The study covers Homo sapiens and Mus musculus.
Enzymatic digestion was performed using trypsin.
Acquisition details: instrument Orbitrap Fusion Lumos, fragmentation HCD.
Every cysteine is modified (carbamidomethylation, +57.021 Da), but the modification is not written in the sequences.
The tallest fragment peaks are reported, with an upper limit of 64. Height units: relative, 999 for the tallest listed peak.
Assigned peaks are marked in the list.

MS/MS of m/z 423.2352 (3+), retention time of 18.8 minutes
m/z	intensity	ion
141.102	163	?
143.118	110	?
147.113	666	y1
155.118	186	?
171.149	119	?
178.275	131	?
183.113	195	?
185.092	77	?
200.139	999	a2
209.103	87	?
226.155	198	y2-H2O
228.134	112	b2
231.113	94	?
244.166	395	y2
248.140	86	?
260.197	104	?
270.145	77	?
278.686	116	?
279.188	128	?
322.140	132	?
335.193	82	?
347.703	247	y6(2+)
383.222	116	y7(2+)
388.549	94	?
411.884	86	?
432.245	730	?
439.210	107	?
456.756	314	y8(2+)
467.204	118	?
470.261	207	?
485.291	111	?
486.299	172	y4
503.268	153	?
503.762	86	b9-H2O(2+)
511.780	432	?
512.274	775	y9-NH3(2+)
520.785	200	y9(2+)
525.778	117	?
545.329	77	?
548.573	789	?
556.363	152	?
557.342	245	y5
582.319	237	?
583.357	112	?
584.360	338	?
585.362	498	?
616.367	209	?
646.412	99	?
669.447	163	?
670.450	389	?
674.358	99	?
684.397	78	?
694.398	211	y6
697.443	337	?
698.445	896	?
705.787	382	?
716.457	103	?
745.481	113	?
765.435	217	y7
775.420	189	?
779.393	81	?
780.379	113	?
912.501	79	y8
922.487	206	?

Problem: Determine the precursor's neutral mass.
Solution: It is 1266.684 Da, since (m/z − 1.00728) × 3 gives that value.

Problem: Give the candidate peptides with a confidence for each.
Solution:
* NIQFAHANKPK, probability 0.99

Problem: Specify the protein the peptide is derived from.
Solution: Elongin-A (ELOA, Q14241, Homo sapiens), residues 647 to 657.

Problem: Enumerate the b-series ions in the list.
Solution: b2.

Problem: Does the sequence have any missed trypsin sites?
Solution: Missed cleavages: none.

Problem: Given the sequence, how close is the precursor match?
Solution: The theoretical value, m/z 423.2350, yields a relative error of +0.4 ppm.